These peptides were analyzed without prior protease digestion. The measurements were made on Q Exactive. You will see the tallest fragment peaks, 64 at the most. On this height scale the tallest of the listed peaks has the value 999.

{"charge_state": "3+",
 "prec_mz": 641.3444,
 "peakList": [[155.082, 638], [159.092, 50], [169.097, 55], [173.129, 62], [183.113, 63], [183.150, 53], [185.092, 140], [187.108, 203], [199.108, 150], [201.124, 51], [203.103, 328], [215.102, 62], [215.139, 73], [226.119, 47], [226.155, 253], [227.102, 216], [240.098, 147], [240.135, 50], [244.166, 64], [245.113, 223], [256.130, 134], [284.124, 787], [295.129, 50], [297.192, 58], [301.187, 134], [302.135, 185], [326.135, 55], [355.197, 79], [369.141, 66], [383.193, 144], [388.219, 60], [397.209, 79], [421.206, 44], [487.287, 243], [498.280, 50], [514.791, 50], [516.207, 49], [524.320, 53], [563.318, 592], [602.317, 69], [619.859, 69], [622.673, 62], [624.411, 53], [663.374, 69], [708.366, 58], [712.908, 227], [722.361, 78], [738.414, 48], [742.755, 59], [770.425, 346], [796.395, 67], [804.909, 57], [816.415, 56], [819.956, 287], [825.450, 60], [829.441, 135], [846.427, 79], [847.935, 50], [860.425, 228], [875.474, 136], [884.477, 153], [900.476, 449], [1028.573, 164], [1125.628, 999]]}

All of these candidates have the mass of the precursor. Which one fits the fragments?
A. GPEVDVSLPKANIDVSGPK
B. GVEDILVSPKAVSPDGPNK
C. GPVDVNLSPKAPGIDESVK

Answer: A
Number of matched b and y ions: 20 for A, 0 for B and 2 for C.

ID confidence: high, 99%
Assigned peaks: 155.082 b2, 169.097 int VS-18, 173.129 int SL-28, 183.113 int SL-18, 187.108 int VS, 199.108 int PE-28, 201.124 int SL, 215.102 int VD, 226.155 y2-18, 227.102 int PE, 244.166 y2, 256.130 a3, 284.124 b3, 297.192 int PKA, 301.187 y3, 302.135 int DVS, 355.197 a4, 383.193 b4, 388.219 y4, 487.287 y5, 514.791 y10^2, 524.320 int PKANI, 563.318 y11^2, 602.317 y6, 619.859 y12^2, 663.374 y13^2, 712.908 y14^2, 770.425 y15^2, 819.956 y16^2, 829.441 y8, 875.474 y17-18^2, 884.477 y17^2, 900.476 y9, 1028.573 y10, 1125.628 y11